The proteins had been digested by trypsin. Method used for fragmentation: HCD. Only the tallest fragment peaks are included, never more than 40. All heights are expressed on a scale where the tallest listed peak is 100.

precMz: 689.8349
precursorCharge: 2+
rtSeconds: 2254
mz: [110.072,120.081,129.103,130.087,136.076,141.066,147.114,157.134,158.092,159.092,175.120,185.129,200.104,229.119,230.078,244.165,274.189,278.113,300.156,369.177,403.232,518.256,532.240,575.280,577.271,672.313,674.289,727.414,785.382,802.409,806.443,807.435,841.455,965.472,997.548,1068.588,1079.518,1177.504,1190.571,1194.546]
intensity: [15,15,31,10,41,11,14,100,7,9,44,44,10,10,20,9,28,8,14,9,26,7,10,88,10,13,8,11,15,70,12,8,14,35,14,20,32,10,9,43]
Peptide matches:
1) ALDNYNIGDEVR (99%)
Molecular formula: C58H91N17O22; Theoretical neutral mass: 1377.6525 Da; Precursor error: +2.0 ppm; Backbone bonds with an ion: 9 of 11; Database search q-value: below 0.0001; Order not shown by the fragments: A1-L2, N6-I7
Fragment annotation: 136.076 (imm. Y); 157.134 (a2); 158.092 (y1-NH3); 175.120 (y1); 185.129 (b2); 229.119 (LD internal); 230.078 (DN internal); 274.189 (y2); 278.113 (NY internal); 300.156 (b3); 403.232 (y3); 518.256 (y4); 575.280 (y5); 785.382 (y7-NH3); 802.409 (y7); 965.472 (y8); 1079.518 (y9); 1194.546 (y10)